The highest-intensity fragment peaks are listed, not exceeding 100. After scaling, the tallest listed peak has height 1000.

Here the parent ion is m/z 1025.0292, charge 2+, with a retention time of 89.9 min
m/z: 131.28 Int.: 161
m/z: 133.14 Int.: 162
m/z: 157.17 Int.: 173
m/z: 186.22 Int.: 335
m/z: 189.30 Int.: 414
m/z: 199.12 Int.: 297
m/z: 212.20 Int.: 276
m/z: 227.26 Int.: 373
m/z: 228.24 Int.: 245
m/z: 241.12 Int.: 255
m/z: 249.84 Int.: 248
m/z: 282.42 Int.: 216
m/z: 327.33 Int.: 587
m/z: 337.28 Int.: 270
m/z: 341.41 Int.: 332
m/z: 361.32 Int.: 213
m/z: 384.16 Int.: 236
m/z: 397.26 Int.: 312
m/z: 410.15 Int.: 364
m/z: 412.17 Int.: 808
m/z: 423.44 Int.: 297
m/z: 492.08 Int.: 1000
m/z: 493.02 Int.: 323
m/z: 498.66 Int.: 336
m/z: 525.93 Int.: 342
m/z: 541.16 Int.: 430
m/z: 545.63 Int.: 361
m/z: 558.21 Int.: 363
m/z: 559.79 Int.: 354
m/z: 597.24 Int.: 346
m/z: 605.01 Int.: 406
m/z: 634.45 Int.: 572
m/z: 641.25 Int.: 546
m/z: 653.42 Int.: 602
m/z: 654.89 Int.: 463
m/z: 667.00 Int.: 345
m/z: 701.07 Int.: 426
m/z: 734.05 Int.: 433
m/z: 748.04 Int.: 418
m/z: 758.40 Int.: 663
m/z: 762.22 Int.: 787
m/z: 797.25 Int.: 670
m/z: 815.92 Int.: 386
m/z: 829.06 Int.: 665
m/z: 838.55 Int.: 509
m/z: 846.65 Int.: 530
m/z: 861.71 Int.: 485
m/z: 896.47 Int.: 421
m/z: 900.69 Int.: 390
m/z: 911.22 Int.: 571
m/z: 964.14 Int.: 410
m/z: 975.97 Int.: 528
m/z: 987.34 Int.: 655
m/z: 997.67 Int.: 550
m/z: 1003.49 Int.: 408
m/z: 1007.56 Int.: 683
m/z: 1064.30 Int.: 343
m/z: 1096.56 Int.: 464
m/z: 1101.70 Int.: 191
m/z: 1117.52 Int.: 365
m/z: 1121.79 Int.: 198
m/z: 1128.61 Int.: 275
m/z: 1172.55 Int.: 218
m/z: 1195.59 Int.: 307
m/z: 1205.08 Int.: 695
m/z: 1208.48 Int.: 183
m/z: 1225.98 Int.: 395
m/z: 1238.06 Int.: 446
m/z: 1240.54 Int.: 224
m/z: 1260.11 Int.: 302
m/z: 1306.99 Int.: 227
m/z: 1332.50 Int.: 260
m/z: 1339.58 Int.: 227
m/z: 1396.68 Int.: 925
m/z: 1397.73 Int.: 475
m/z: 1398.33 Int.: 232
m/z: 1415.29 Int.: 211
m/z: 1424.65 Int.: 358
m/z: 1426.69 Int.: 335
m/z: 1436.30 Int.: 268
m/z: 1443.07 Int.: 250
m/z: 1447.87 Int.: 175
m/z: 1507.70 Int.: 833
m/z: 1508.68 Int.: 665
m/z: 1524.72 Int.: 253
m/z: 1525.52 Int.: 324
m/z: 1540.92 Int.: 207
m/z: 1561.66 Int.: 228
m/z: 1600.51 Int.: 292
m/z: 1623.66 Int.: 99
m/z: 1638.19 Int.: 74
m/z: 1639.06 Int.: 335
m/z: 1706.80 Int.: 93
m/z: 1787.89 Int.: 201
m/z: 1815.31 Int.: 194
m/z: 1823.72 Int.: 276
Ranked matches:
1. ILNALQGNEISTSTDPTKF, near certain
Modifications: none
Calculated monoisotopic mass: 2048.0426 Da
Precursor error: +0.6 ppm
Explained intensity: 14%
Bonds covered: 7 of 18
Source protein: Apolipoprotein Bb, tandem duplicate 1 isoform X1 (apobb.1, A0A8M2B7H0)
Specificity: one end was not made by the enzyme
Order not fixed by the main ion series: N3-A4, N8-E9, I10-S11, T12-F19
Peak labels: 896.47 y8, 1096.56 y10, 1339.58 y12, 1396.68 y13, 1524.72 y14, 227.26 b2, 412.17 b4, 653.42 b6, 1208.48 y11-NH3, 199.12 a2, 384.16 a4, 1397.73 y13 isotope

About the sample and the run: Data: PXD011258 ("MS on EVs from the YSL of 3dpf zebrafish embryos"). Source organism: Danio rerio. Recorded for this sample: material: extracellular vesicles. Proteolysis: trypsin. MS instrument: LTQ Orbitrap | fragmentation: HCD. Fragment m/z values are accurate only to about 0.5.